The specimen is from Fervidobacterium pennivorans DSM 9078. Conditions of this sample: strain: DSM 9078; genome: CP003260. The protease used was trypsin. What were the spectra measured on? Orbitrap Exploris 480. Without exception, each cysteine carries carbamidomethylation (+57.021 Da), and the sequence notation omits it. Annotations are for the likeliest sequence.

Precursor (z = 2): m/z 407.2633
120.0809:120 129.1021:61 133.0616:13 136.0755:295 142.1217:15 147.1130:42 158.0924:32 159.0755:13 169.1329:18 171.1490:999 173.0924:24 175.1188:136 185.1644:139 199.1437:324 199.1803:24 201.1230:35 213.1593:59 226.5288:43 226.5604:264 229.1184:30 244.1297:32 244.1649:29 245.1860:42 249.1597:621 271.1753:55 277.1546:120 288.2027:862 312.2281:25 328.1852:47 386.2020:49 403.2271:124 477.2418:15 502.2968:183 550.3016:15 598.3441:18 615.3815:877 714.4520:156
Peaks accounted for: 175.1188: y1 +R, 288.2027: y2 +L, 403.2271: y3 +D, 502.2968: y4 +V, 615.3815: y5 +L, 714.4520: y6 +V, 199.1437: b2 +VV, 312.2281: b3 +L, 158.0924: y1-17, 271.1753: y2-17, 386.2020: y3-17, 171.1490: a2, 185.1644: internal VL-28, 201.1230: internal DL-28, 213.1593: internal VL, 229.1184: internal DL, 328.1852: internal LVD
Interpretation: VVLVDLR (0.99)
PTMs: none
Theoretical neutral mass: 812.5120 Da
Precursor error: +0.1 ppm
Bonds covered: 6 of 6
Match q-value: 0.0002
From protein: PDZ domain-containing protein (Ferpe_1159, H9UCL5)
Location: 282-288
Taxon: Fervidobacterium pennivorans
Residues whose order the peaks leave open: none